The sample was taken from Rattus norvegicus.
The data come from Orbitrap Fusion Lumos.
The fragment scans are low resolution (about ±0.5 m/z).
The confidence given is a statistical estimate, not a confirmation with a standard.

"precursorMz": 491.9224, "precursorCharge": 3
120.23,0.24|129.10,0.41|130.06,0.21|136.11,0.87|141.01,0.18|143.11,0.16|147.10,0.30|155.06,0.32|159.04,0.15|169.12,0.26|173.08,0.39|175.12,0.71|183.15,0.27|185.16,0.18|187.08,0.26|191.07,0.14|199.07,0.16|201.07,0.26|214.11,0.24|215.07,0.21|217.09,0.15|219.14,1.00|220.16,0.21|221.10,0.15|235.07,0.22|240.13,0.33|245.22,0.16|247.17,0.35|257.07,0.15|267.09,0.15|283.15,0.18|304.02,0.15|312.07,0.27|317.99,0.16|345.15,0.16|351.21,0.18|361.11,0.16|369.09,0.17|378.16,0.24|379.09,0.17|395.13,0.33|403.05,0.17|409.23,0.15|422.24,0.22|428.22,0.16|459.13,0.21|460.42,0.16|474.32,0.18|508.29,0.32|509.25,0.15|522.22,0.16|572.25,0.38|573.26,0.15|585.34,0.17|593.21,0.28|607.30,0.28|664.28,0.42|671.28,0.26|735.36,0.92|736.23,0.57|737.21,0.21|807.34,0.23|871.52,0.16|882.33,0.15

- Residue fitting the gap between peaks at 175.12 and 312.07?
  The gap comes to 136.95. The residue that fits is histidine (H), residue mass 137.06.

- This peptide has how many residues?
  Residues: 13.

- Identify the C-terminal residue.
  Arginine, written R.

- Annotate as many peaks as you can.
  y1 +R 175.12 | y2 +H 312.07 | y3 +M[+15.9949] 459.13 | y4 +I 572.25 | y5 +V 671.28 | y7 +SL 871.52 | b2 +EA 201.07 | b4 +PA 369.09 | b10 2+ 508.29 | a2 173.08 | Imm-Y 136.11 | y4 M+1 573.26

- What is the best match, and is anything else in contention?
  EAPAAYSLVIM[+15.9949]HR
Certainty: confident, 99%
Other candidates: -

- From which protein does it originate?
  Amidophosphoribosyltransferase (Ppat, P35433), residues 179 to 191.

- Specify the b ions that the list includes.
  b2, b4 and b10.